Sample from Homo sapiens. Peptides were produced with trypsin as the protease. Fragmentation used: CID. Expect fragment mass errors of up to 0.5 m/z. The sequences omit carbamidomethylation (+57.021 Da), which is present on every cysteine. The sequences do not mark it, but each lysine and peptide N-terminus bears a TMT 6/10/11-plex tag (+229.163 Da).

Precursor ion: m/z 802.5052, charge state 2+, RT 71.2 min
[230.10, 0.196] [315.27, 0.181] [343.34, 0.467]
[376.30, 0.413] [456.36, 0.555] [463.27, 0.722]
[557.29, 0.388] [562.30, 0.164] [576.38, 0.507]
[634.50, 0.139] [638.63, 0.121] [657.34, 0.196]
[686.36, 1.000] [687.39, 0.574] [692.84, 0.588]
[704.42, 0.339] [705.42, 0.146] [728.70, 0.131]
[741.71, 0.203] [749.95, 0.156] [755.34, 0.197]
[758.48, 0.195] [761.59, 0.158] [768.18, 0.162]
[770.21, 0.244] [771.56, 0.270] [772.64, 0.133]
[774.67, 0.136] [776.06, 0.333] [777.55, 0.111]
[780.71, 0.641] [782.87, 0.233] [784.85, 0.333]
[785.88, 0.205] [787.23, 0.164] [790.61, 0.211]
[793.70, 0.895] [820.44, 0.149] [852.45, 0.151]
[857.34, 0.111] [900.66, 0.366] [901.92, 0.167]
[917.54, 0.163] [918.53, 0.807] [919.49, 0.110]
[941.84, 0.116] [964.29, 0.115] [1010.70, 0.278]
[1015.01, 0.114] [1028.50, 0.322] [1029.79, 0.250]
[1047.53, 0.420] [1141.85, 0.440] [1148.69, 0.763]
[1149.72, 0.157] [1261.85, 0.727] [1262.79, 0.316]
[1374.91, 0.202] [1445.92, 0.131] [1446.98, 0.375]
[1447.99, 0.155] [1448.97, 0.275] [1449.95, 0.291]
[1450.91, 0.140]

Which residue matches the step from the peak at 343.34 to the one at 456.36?
The gap comes to 113.02. The residue that fits is leucine or isoleucine (L/I), residue mass 113.08.

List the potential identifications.
ILTELTQLSK
Confidence: 99%

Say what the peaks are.
y1 376.30 | y2 463.27 | y3 576.38 | y4 704.42 | y6 918.53 | y7 1047.53 | y8 1148.69 | y9 1261.85 | b1 343.34 | b2 456.36 | b3 557.29 | b4 686.36 | b6 900.66 | b7 1028.50 | b8 1141.85 | b7-H2O 1010.70 | a1 315.27 | precursor-H2O 2+ 793.70 | b4 13C 687.39 | y4 13C 705.42 | y6 13C 919.49 | y8 13C 1149.72 | y9 13C 1262.79

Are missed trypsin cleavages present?
No site was missed.